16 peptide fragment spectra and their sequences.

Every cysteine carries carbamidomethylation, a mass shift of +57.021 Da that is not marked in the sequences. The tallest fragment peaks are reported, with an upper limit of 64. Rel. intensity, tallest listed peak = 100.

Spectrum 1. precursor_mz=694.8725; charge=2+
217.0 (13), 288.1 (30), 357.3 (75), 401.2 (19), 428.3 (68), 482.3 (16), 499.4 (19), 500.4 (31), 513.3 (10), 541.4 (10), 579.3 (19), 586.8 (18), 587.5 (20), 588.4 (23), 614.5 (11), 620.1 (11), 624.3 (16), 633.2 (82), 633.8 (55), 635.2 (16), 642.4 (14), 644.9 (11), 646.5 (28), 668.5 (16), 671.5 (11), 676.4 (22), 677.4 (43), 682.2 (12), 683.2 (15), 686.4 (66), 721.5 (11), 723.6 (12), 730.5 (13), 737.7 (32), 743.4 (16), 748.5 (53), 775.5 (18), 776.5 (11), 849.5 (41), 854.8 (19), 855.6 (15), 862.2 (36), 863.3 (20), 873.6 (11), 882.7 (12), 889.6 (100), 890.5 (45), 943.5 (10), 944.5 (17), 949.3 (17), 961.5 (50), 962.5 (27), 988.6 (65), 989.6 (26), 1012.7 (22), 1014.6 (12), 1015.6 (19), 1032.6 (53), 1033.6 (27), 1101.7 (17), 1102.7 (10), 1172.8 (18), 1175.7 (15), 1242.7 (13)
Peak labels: 357.3 -> y3 +PLK | 428.3 -> y4 +A | 499.4 -> y5 +A | 646.5 -> y6 +F | 775.5 -> y7 +E | 889.6 -> y8 +N | 988.6 -> y9 +V | 1101.7 -> y10 +L | 1172.8 -> y11 +A | 217.0 -> b2 +SE | 288.1 -> b3 +A | 401.2 -> b4 +L | 500.4 -> b5 +V | 614.5 -> b6 +N | 743.4 -> b7 +E | 961.5 -> b9 +FA | 1032.6 -> b10 +A | 1242.7 -> b12 +PL | 482.3 -> b5-H2O | 943.5 -> b9-H2O | 944.5 -> b9-NH3 | 1014.6 -> b10-H2O | 1015.6 -> b10-NH3 | 776.5 -> y7 iso1 | 962.5 -> b9 iso1 | 989.6 -> y9 iso1 | 1033.6 -> b10 iso1 | 1102.7 -> y10 iso1
Assignment: SEALVNEFAAPLK [99%]

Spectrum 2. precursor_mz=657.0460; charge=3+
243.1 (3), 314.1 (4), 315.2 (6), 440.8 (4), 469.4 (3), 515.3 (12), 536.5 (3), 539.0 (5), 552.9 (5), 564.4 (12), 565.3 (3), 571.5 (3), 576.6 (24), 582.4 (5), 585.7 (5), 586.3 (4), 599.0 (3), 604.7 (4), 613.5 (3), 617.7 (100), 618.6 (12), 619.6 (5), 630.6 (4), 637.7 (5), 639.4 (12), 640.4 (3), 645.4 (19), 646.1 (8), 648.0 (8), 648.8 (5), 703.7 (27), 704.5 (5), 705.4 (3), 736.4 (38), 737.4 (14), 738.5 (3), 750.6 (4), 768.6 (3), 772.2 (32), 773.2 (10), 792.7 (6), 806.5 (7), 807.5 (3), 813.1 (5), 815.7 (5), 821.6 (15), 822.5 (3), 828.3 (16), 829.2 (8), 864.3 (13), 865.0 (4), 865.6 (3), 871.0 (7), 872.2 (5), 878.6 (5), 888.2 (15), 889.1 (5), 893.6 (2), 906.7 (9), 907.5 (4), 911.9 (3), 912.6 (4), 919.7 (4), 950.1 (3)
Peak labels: 315.2 -> y3 +PAK | 893.6 -> y9 | 617.7 -> y12++ +PSR | 703.7 -> y14++ +GD | 772.2 -> y15++ +H | 515.3 -> y15+++ | 864.3 -> y17++ +AL | 576.6 -> y17+++ | 243.1 -> b2 +LE | 314.1 -> b3 +A | 564.4 -> b5 +LH | 736.4 -> b7 +GD | 828.3 -> b16++ | 565.3 -> b5 iso1 | 737.4 -> b7 iso1
Assignment: LEALHGDPSRPALLLAPAK [99%]

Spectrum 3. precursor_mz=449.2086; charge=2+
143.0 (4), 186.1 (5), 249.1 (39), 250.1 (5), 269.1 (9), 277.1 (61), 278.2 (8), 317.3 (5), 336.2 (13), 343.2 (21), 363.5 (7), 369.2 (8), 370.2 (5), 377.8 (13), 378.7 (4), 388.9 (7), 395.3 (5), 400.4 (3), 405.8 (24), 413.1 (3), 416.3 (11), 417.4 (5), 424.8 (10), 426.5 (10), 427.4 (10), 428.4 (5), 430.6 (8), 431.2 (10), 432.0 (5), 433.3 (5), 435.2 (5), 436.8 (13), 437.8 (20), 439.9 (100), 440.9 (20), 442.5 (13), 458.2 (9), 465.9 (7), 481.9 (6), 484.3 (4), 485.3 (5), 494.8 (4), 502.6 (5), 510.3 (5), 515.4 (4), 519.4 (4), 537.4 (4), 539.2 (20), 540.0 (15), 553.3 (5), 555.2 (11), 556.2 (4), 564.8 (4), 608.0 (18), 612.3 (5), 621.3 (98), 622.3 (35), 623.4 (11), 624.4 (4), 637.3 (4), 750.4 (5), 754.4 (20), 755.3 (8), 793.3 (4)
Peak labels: 343.2 -> y3 +PAR | 458.2 -> y4 +D | 621.3 -> y5 +Y | 750.4 -> y6 +E | 277.1 -> b2 +FE | 555.2 -> b4 +YD | 249.1 -> a2 | 439.9 -> precursor-H2O++ | 556.2 -> b4 iso1 | 622.3 -> y5 iso1
Assignment: FEYDPAR [90%]

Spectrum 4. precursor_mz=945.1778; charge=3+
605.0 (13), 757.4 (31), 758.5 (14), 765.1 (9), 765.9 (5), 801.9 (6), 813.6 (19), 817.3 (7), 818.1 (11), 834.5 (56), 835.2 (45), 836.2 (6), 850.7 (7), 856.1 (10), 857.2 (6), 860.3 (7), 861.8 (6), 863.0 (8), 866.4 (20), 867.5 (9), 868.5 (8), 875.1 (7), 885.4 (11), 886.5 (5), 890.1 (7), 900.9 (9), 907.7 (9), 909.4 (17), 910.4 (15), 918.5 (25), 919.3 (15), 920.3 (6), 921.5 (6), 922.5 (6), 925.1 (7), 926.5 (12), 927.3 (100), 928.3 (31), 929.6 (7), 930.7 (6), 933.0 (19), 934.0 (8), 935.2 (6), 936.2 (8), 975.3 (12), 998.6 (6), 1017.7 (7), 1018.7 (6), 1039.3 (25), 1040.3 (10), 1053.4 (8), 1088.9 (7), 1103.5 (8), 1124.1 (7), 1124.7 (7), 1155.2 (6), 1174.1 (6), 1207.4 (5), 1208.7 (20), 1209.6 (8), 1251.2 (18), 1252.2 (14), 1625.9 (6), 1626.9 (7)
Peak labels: 757.4 -> y9 | 885.4 -> y10 +Q | 998.6 -> y11 +L | 1208.7 -> y13 +PL | 605.0 -> y13++ | 817.3 -> y17++ | 866.4 -> y18++ +P | 1017.7 -> y20++ +FR | 1053.4 -> y21++ +A | 1088.9 -> y22++ +A | 1124.1 -> y23++ +A | 1103.5 -> b10 | 1625.9 -> b15 | 813.6 -> b15++ | 918.5 -> b17++ +PL | 975.3 -> b18++ +L | 1039.3 -> b19++ +Q | 909.4 -> b17-H2O++ | 758.5 -> y9 iso1 | 886.5 -> y10 iso1 | 1209.6 -> y13 iso1
Assignment: SWQNAAAAFRPALLQPLLQPAGSGAAAR [90%]

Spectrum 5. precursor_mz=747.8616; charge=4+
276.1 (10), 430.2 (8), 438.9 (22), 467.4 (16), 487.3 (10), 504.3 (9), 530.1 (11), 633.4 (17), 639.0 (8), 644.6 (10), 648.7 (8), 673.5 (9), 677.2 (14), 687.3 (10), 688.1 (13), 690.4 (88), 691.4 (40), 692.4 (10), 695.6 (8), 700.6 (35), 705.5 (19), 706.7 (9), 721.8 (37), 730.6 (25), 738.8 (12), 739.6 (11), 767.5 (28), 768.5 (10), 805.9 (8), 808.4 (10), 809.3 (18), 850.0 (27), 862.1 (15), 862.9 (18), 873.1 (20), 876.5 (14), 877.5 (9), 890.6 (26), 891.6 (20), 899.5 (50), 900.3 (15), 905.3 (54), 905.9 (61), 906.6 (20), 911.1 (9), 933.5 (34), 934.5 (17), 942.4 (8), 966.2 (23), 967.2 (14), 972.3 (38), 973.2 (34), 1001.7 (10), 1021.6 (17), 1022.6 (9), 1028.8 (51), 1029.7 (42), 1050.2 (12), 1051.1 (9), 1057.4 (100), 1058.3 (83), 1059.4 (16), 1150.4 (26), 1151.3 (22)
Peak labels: 504.3 -> y5 | 633.4 -> y6 +E | 690.4 -> y7 +G | 876.5 -> y8 +W | 438.9 -> y8++ | 933.5 -> y9 +G | 467.4 -> y9++ | 808.4 -> y14++ | 873.1 -> y15++ +E | 966.2 -> y16++ +W | 644.6 -> y16+++ | 1001.7 -> y17++ +A | 1050.2 -> y18++ +P | 700.6 -> y18+++ | 905.3 -> y23+++ | 276.1 -> b2 +FQ | 530.1 -> b9++ | 972.3 -> b15++ | 648.7 -> b15+++ | 1028.8 -> b16++ +L | 1057.4 -> b17++ +G | 1150.4 -> b18++ +W | 487.3 -> y5-NH3 | 890.6 -> b7 or b14++ | 691.4 -> y7 iso1 | 877.5 -> y8 iso1 | 934.5 -> y9 iso1
Assignment: FQEFKPLPAWEYKDYLGWGEQGDGK [99%]

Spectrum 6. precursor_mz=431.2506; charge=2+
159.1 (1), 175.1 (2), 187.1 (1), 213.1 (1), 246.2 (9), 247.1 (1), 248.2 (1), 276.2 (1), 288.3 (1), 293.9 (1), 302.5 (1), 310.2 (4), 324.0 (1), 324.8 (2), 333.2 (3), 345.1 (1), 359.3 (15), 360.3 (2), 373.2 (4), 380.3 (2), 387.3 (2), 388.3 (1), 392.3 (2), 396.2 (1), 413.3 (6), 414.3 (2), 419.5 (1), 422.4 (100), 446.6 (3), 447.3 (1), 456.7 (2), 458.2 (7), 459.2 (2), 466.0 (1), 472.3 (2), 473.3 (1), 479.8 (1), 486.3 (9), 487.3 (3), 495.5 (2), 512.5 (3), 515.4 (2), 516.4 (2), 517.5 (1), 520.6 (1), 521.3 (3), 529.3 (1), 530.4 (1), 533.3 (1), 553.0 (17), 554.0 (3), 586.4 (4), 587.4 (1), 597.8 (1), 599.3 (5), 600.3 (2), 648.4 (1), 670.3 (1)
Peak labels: 175.1 -> y1 +R | 246.2 -> y2 +A | 359.3 -> y3 +L | 472.3 -> y4 +I | 586.4 -> y6 +GG | 333.2 -> b3 +QFG | 373.2 -> b4-NH3 | 486.3 -> b5-NH3 | 599.3 -> b6-NH3 | 422.4 -> precursor-H2O++ | 360.3 -> y3 iso1 | 487.3 -> b5-NH3 iso1 | 587.4 -> y6 iso1 | 600.3 -> b6-NH3 iso1
Assignment: QFGGILAR [99%]

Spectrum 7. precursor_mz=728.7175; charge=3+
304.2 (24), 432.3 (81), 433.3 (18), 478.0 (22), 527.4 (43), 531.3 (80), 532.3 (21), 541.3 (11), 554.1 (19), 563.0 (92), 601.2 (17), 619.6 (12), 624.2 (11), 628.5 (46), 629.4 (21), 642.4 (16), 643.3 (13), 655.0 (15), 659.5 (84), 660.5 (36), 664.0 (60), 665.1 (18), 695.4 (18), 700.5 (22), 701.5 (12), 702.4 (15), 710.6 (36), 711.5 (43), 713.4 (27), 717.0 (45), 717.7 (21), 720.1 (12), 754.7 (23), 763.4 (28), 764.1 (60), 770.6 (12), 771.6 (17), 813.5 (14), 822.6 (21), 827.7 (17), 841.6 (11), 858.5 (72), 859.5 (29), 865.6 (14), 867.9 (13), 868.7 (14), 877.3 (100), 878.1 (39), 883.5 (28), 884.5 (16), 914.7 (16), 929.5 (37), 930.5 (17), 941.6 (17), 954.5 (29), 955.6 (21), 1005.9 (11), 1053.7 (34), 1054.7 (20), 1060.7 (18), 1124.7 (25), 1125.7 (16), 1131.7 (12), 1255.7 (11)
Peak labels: 304.2 -> y2 +ER | 432.3 -> y3 +Q | 531.3 -> y4 +V | 659.5 -> y5 +Q | 858.5 -> y7 +QA | 929.5 -> y8 +A | 1060.7 -> y9 +M | 1131.7 -> y10 +A | 822.6 -> y16++ | 914.7 -> y18++ +LA | 541.3 -> b5 | 713.4 -> b7 +TA | 770.6 -> b8 +G | 883.5 -> b9 +L | 954.5 -> b10 +A | 478.0 -> b10++ | 1053.7 -> b11 +V | 527.4 -> b11++ | 1124.7 -> b12 +A | 563.0 -> b12++ | 1255.7 -> b13 +M | 628.5 -> b13++ | 664.0 -> b14++ +A | 827.7 -> b17++ +QAQ | 877.3 -> b18++ +V | 1005.9 -> b20++ +QE | 695.4 -> b7-H2O | 865.6 -> b9-H2O | 619.6 -> b13-H2O++ | 655.0 -> b14-H2O++ | 433.3 -> y3 iso1 | 532.3 -> y4 iso1 | 660.5 -> y5 iso1 | 859.5 -> y7 iso1 | 884.5 -> b9 iso1 | 930.5 -> y8 iso1 | 955.6 -> b10 iso1 | 1054.7 -> b11 iso1 | 1125.7 -> b12 iso1
Assignment: QDILATAGLAVAMAQAQVQER [99%]

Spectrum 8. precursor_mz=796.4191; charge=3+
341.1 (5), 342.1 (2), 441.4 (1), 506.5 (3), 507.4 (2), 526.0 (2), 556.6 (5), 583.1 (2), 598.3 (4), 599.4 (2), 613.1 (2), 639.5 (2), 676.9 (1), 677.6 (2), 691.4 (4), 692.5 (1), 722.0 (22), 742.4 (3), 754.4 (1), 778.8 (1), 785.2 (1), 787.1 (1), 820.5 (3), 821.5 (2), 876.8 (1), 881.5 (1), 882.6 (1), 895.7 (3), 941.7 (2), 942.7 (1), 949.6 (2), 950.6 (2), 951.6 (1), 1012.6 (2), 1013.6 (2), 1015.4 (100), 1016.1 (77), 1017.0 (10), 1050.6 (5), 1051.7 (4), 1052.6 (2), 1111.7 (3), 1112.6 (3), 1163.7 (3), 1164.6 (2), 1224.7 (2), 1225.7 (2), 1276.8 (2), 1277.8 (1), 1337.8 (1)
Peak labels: 506.5 -> y4 | 691.4 -> y6 +GK | 820.5 -> y7 +E | 949.6 -> y8 +E | 1050.6 -> y9 +T | 1163.7 -> y10 +I | 1276.8 -> y11 +I | 895.7 -> y16++ | 598.3 -> b5 | 1012.6 -> b9 | 1111.7 -> b10 +V | 556.6 -> b10++ | 1224.7 -> b11 +I | 1337.8 -> b12 +I | 677.6 -> b6-H2O | 599.4 -> b5 iso1 | 692.5 -> y6 iso1 | 821.5 -> y7 iso1 | 950.6 -> y8 iso1 | 1051.7 -> y9 iso1 | 1164.6 -> y10 iso1 | 1225.7 -> b11 iso1 | 1277.8 -> y11 iso1
Assignment: VRDVQPGEMVIITEEGKLMSR [90%]

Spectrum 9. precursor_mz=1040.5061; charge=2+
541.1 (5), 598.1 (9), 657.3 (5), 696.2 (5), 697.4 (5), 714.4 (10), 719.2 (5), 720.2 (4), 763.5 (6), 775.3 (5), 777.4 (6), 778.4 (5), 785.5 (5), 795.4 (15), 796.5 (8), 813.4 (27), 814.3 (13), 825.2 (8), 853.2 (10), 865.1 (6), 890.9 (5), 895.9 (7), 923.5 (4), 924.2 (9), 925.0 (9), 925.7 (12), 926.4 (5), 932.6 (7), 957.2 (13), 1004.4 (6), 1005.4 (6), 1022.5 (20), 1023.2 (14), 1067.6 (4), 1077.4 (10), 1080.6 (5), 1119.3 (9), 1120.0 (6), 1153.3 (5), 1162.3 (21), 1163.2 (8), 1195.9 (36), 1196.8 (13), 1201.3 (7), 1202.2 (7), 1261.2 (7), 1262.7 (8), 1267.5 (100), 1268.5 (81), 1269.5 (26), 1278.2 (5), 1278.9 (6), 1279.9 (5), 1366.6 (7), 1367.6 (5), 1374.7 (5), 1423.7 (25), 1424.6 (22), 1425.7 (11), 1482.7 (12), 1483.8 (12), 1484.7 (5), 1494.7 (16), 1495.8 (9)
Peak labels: 763.5 -> y8 | 926.4 -> y9 +Y | 1267.5 -> y12 +PDE | 1366.6 -> y13 +V | 1423.7 -> y14 +G | 1494.7 -> y15 +A | 657.3 -> b7 | 714.4 -> b8 +G | 813.4 -> b9 +V | 1374.7 -> b14 | 697.4 -> b8-NH3 | 785.5 -> a9 | 795.4 -> b9-H2O or y16-H2O++ | 814.3 -> b9 iso1 | 1268.5 -> y12 iso1 | 1367.6 -> y13 iso1 | 1424.6 -> y14 iso1 | 1495.8 -> y15 iso1
Assignment: VSSQALAGVPDEYGASLCGAK [90%]

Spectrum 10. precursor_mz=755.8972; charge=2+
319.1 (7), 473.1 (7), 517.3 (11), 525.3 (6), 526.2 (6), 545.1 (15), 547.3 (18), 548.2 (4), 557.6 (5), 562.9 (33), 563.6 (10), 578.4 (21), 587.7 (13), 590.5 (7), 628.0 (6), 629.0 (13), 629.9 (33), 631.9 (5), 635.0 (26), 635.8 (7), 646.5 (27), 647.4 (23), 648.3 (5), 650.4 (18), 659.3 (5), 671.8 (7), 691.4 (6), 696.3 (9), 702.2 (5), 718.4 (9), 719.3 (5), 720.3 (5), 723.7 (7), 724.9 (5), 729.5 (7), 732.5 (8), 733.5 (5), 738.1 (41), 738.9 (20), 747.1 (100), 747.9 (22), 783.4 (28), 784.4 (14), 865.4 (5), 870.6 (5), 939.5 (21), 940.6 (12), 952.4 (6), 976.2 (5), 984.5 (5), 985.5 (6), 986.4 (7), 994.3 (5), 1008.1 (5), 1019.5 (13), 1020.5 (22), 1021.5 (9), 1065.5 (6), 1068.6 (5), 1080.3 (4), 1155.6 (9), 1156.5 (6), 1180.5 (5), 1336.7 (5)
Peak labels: 517.3 -> y5 | 783.4 -> y7 +HE | 939.5 -> y9 +GV | 1068.6 -> y10 +E | 1155.6 -> y11 +S | 578.4 -> y11++ | 635.0 -> y12++ +L | 691.4 -> y13++ +L | 865.4 -> b8 | 1065.5 -> b10 +EA | 1336.7 -> b13 +TAV | 747.1 -> precursor-H2O++ | 784.4 -> y7 iso1 | 940.6 -> y9 iso1 | 1156.5 -> y11 iso1
Assignment: ELLSEGVHEATAVR [99%]

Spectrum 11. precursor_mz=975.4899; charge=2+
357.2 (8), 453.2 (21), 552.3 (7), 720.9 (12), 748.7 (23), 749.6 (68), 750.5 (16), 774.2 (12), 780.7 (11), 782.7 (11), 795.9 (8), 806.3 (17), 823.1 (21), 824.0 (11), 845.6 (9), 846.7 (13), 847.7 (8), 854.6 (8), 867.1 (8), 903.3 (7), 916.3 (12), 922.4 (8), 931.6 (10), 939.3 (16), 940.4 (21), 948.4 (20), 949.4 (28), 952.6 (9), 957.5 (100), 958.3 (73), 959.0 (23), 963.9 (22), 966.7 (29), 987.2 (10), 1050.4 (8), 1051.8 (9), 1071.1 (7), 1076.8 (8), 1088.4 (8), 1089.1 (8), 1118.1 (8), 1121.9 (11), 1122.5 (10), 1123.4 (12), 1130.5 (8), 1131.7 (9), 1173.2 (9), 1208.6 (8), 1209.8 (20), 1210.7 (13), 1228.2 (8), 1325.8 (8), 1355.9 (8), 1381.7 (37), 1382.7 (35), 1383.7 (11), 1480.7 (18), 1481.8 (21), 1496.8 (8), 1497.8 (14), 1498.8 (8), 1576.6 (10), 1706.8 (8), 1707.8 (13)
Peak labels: 357.2 -> y3 +LPK | 845.6 -> y7 | 1122.5 -> y9 +NY | 1209.8 -> y10 +S | 1381.7 -> y12 +GD | 1480.7 -> y13 +V | 1706.8 -> b16 | 453.2 -> b5-NH3 | 1088.4 -> b11-NH3 | 1576.6 -> b15-NH3 | 966.7 -> precursor-H2O++ | 1210.7 -> y10 iso1 | 1382.7 -> y12 iso1 | 1481.8 -> y13 iso1
Assignment: QAGNVVGDSNYFQNVLPK [90%]

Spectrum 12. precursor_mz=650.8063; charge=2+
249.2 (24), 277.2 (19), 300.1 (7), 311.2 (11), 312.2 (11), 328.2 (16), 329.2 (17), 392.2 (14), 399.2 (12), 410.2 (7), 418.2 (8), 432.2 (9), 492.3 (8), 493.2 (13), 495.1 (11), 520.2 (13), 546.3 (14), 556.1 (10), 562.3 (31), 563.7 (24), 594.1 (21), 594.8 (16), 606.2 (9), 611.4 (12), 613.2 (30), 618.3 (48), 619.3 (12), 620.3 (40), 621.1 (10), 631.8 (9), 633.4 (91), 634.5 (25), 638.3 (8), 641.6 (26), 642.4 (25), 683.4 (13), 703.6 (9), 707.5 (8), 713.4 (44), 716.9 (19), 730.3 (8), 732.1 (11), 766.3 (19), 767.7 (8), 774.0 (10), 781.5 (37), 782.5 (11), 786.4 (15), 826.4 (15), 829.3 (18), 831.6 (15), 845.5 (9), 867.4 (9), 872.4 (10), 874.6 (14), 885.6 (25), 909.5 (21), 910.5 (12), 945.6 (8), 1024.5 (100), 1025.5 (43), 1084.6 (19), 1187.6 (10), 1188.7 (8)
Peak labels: 432.2 -> y4 | 618.3 -> y6 +GE | 781.5 -> y7 +Y | 909.5 -> y8 +Q | 1024.5 -> y9 +D | 1187.6 -> y10 +Y | 277.2 -> b2 +IY | 392.2 -> b3 +D | 520.2 -> b4 +Q | 683.4 -> b5 +Y | 300.1 -> y3-NH3 | 249.2 -> a2 | 492.3 -> a4 | 619.3 -> y6 iso1 | 782.5 -> y7 iso1 | 910.5 -> y8 iso1 | 1025.5 -> y9 iso1 | 1188.7 -> y10 iso1
Assignment: IYDQYGEDGLK [99%]

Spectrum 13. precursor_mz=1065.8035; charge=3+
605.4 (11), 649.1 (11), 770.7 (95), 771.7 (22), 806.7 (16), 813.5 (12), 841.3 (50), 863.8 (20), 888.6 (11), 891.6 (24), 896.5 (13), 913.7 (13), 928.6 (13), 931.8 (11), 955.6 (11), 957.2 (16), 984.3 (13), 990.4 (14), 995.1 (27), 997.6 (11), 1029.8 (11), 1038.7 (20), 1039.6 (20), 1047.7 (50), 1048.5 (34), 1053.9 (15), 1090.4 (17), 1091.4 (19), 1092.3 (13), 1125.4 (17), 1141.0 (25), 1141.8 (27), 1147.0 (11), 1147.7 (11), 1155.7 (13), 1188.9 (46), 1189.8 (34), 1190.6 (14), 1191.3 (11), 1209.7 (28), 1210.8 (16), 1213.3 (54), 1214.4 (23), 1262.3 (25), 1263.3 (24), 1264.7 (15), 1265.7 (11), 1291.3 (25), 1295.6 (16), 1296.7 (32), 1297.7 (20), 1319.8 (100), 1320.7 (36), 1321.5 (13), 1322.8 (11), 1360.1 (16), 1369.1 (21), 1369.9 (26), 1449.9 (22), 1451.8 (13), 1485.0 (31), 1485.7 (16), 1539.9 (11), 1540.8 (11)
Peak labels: 891.6 -> y15++ | 1091.4 -> y19++ | 1155.7 -> y20++ +Q | 770.7 -> y20+++ | 1213.3 -> y21++ +D | 1291.3 -> y23++ +GV | 1319.8 -> y24++ +G | 1369.1 -> y25++ +V | 1485.0 -> y27++ +AC | 990.4 -> y27+++ | 1264.7 -> b23++
Assignment: QVACVGGVDQGDVEPMADHFWQTGAMFDK [90%]

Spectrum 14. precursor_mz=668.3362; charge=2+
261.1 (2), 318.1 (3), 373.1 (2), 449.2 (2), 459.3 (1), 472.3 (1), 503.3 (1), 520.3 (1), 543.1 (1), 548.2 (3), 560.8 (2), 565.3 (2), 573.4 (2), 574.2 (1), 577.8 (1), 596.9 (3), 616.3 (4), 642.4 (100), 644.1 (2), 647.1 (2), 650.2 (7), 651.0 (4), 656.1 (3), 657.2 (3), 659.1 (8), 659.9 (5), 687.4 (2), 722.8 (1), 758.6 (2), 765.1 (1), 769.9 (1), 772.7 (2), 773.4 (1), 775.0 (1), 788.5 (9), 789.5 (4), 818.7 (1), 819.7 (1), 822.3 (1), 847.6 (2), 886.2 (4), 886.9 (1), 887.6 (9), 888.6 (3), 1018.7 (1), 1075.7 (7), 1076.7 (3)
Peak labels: 687.4 -> y6 | 788.5 -> y7 +T | 887.6 -> y8 +V | 1075.7 -> y10 +GM | 318.1 -> b3 +MEG | 548.2 -> b5 +MV | 659.1 -> precursor-H2O++ | 789.5 -> y7 iso1 | 888.6 -> y8 iso1 | 1076.7 -> y10 iso1
Assignment: MEGMVTDLQLAK [99%]

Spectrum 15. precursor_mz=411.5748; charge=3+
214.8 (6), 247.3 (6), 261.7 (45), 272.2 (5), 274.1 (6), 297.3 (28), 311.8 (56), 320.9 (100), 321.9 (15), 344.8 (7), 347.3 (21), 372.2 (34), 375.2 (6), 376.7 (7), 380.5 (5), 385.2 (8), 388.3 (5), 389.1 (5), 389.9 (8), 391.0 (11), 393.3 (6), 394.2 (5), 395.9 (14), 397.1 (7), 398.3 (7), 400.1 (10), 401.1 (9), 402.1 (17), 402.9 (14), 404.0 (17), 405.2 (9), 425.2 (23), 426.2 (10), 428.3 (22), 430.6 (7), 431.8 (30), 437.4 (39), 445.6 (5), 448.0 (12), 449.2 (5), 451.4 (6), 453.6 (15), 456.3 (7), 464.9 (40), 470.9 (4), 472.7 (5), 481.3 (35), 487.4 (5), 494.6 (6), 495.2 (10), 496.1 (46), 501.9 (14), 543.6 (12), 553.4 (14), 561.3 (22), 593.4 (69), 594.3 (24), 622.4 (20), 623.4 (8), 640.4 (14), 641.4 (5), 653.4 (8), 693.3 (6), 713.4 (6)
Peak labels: 385.2 -> y3 +IPR | 456.3 -> y4 +A | 640.4 -> y6 +PS | 320.9 -> y6++ | 425.2 -> b5 | 261.7 -> b6++ +P | 593.4 -> b7 +A | 297.3 -> b7++ | 481.3 -> b11++ | 594.3 -> b7 iso1 | 641.4 -> y6 iso1
Assignment: KGAPAPAPSAIPR [99%]

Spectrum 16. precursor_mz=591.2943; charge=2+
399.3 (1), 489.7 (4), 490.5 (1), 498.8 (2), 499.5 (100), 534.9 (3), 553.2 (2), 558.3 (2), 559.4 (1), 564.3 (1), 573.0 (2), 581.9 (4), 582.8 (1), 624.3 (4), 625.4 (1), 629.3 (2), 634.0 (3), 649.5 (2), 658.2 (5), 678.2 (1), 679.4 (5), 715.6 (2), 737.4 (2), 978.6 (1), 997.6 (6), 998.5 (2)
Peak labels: 553.2 -> y4 | 624.3 -> y5 +A | 997.6 -> y8 +PYL | 499.5 -> y8++ | 534.9 -> y9++ +A | 558.3 -> b5 | 629.3 -> b6 +A | 625.4 -> y5 iso1 | 998.5 -> y8 iso1
Assignment: IAPYLACMSR [99%]

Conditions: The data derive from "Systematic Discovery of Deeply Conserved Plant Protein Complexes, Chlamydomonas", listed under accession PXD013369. The sample analysed here came from Chlamydomonas reinhardtii. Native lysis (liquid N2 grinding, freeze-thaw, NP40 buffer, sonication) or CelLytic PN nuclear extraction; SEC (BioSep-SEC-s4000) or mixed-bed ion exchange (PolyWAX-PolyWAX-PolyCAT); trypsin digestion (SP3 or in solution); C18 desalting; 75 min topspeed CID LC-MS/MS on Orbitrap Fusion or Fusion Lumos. Proteins were digested with trypsin. Fragments were measured at unit resolution, so match them within 0.5 m/z.